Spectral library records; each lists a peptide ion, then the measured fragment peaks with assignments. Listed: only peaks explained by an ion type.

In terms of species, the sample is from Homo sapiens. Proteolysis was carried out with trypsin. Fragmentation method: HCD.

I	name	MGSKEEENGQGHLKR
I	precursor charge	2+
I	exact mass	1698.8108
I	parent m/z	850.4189
ProductMz  Relative intensity  label
110.072  40  imm H
175.120  78  y1
189.069  14  b2
198.125  11  internal SK-18
216.136  13  internal SK
251.150  12  internal HL
303.216  16  y2
416.294  22  y3
515.232  17  b5-18
533.236  18  b5
610.380  37  y5
662.284  21  b6
756.383  26  y13^2+
795.454  74  y7
841.409  52  parent-18^2+
841.910  100  parent-17^2+
892.465  14  y8-17
909.505  55  y8
1038.546  47  y9
1167.583  25  y10
1296.625  52  y11
Estimated confidence: 99%